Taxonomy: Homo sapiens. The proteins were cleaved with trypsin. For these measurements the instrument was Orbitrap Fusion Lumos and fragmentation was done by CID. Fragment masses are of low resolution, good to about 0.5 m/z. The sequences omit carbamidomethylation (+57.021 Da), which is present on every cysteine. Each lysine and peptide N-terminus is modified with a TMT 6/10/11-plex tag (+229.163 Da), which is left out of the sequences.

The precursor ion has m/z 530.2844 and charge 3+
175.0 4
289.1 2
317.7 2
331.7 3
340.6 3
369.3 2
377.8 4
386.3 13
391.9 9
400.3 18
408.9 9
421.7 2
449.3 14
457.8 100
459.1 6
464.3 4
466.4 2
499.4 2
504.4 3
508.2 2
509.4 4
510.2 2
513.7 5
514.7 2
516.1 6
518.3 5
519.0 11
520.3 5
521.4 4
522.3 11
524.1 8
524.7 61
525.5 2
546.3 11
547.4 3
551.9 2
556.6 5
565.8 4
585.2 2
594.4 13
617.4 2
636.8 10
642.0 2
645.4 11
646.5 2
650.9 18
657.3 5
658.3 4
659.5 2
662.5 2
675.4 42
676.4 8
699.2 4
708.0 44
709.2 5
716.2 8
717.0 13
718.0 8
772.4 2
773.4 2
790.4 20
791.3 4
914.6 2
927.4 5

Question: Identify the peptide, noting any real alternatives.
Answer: RYLHDESGLNR 0.99

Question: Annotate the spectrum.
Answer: b5^2 = 457.8, parent-H2O^3 = 524.7, b10^2 = 708.0, y6 = 675.4, y7 = 790.4, b4^2 = 400.3, b9^2 = 650.9, b8^2 = 594.4, b1 = 386.3, y5 = 546.3, b6^2 = 522.3, b3-NH3 = 645.4, y6 M+1 = 676.4, y6-H2O = 657.3, y8 = 927.4, y8^2 = 464.3, y1 = 175.0, y7 M+1 = 791.3, b7^2 = 565.8, y5 M+1 = 547.4, b3^2 = 331.7, y2 = 289.1, b5 = 914.6, b3 = 662.5, b3-NH3 M+1 = 646.5